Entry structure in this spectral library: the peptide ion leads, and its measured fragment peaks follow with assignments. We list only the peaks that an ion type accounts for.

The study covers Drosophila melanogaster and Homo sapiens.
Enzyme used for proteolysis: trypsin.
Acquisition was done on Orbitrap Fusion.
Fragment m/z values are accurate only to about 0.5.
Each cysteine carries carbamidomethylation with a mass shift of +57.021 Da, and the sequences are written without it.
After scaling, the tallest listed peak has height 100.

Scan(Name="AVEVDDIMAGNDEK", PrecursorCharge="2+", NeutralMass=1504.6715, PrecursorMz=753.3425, peakList=[(129.10, 20, "y1-H2O"), (143.09, 93, "a2"), (147.03, 14, "y1"), (171.02, 100, "b2"), (258.12, 11, "y2-H2O"), (276.17, 12, "y2"), (300.11, 64, "b3"), (371.18, 11, "a4"), (391.14, 9, "y3"), (399.12, 16, "b4"), (505.12, 11, "y4"), (514.13, 12, "b5"), (562.20, 46, "y5"), (633.19, 53, "y6"), (634.19, 14, "y6 isotope"), (764.21, 70, "y7"), (765.25, 23, "y7 isotope"), (877.33, 34, "y8"), (992.36, 28, "y9"), (1107.34, 74, "y10"), (1108.34, 27, "y10 isotope"), (1206.41, 25, "y11"), (1207.49, 13, "y11 isotope")])
Estimated confidence: secure